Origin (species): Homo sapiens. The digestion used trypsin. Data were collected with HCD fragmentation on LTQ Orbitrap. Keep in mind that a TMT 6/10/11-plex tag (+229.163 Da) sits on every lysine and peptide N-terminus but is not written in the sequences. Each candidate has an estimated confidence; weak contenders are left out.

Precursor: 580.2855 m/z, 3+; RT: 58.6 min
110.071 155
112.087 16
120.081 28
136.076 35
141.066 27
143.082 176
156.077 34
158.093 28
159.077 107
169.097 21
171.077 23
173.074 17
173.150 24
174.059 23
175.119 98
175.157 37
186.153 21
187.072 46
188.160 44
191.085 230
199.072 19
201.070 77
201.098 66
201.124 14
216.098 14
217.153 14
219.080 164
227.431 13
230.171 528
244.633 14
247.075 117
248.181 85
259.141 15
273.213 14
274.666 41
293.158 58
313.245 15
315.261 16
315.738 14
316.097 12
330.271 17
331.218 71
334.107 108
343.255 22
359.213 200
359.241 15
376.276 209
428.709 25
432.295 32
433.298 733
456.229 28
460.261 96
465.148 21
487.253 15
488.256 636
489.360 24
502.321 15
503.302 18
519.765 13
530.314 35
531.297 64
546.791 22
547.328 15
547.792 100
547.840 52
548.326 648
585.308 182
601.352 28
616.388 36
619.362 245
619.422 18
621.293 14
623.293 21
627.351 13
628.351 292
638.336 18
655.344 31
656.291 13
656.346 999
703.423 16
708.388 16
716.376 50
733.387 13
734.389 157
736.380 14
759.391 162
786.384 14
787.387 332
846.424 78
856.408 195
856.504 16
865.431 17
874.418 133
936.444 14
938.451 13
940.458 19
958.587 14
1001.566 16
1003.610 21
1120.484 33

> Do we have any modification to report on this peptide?
Yes, it bears deamidation on N10.

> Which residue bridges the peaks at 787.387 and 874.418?
Observed difference: 87.031. Matching residue: serine (S). Residue mass: 87.032.

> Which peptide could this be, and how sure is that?
EEPAMSMDAN[+0.9840]GK
Confidence in the match: 99%

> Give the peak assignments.
159.077,int DA-CO
169.097,int PA
187.072,int DA
191.085,int MS-CO
201.070,int MS-H2O
217.153,y2++
219.080,int MS
230.171,whole tag
247.075,int MD
274.666,y3++
316.097,int SMD-H2O
331.218,a1
334.107,int SMD
359.213,b1
376.276,y1
433.298,y2
460.261,a2
465.148,int MSMD
488.256,b2
530.314,y3-H2O
531.297,y3-NH3
548.326,y3
585.308,b3
601.352,y4-H2O
619.362,y4
628.351,a4
638.336,b4-H2O
656.346,b4
716.376,y5-H2O
734.389,y5
759.391,a5
787.387,b5
846.424,a6
856.408,b6-H2O
865.431,y6
874.418,b6
1120.484,b8

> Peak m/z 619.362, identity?
m/z 619.362, ion y4, the last 4 residues (ANGK), charge 1+.

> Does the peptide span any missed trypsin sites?
Zero missed sites.

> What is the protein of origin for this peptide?
Coatomer subunit beta' (COPB2, P35606), residues 302 to 313.

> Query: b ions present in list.
b1, b2, b3, b4, b5, b6 and b8.